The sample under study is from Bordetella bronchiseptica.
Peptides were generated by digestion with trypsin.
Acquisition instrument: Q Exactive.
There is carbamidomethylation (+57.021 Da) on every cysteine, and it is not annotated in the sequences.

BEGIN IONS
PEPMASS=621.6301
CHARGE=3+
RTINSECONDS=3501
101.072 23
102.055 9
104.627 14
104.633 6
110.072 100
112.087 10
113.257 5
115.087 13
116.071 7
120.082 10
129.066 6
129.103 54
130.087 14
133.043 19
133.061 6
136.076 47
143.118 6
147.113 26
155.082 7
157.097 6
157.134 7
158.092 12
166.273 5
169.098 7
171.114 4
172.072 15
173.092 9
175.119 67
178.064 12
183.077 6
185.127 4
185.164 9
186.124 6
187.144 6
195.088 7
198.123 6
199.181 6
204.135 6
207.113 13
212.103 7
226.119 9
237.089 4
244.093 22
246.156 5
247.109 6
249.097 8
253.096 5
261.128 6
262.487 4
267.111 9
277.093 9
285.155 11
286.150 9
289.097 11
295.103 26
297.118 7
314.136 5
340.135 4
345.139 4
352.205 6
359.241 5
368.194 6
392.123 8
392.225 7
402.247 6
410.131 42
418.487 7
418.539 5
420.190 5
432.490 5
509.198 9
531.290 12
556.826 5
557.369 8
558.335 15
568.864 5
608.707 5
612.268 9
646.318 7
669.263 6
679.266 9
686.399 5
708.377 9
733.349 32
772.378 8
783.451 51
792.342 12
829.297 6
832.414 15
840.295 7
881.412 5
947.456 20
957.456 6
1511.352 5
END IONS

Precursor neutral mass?
First m/z − 1.00728, then × 3: 1861.868 Da.

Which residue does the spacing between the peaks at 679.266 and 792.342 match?
The gap is 113.076, which matches leucine or isoleucine (L/I), residue mass 113.084.

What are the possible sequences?
GHHM(ox)EAICQPQAQLAR
How sure: 99%
Competing matches: none

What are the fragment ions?
imm Q	101.07
imm E	102.06
imm H	110.07
imm R-NH3	112.09
imm C(cam)	133.04
y1-NH3	158.09
y1	175.12
b2	195.09
y2	246.16
b3-H2O	314.14
b6^2	340.14
y3	359.24
y7^2	392.23
y5	558.34
b6	679.27
y6	686.40
y7	783.45
b7	792.34